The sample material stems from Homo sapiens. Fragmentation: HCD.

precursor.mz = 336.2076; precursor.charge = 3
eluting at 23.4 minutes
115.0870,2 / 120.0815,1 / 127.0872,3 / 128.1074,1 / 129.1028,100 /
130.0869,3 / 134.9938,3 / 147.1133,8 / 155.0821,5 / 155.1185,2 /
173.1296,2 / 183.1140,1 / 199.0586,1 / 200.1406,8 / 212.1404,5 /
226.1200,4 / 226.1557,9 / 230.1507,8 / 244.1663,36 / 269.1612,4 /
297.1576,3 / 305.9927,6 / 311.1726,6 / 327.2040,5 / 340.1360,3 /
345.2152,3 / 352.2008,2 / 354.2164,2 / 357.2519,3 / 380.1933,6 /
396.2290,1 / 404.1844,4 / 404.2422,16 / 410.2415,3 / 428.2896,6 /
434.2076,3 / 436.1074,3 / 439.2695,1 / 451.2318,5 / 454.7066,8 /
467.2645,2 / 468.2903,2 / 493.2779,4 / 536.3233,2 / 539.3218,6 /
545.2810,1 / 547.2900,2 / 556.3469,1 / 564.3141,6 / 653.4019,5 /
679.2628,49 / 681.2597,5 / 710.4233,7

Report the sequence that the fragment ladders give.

Precursor (3+) at m/z 336.2076: neutral mass 1005.601 Da.

Take water plus a proton (19.018) as the start and read the y series from the C-terminus:
y1 147.1133: +128.0955 = K
y2 244.1663: +97.0530 = P
y3 357.2519: +113.0856 = L/I
y4 428.2896: +71.0377 = A
y5 556.3469: +128.0573 = Q
y6 653.4019: +97.0550 = P
y7 710.4233: +57.0214 = G
Beyond the last y ion, up to the whole peptide (MH+): 296.18 = a gap, left open

b series, read from the N-terminus, starting from a proton (1.007):
b2 200.1406: +199.1333 = maybe A + K; order not shown
b4 354.2164: +154.0758 = maybe G + P; order not shown

From b 200.1406, y 710.4233 and the neutral mass: 97.05 = P

Sequence with mass gaps: (199.1333 Da)PGPQALPK. I and L are not distinguished.

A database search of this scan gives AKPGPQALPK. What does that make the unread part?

Gap 199.1333 -> AK (199.132)
The whole peptide comes to 1005.597 Da, against 1005.601 measured.

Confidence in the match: firm
Peak assignments: 129.10 y1-H2O, 130.09 y1-NH3, 147.11 y1, 183.11 b2-NH3, 200.14 b2, 226.16 y2-H2O, 244.17 y2, 297.16 int PQA, 327.20 y6^2+, 354.22 b4, 357.25 y3, 380.19 int PGPQ, 404.24 y8^2+, 410.24 int PQAL, 428.29 y4, 451.23 int PGPQA, 468.29 y9^2+, 539.32 y5-NH3, 556.35 y5, 564.31 int PGPQAL, 653.40 y6, 710.42 y7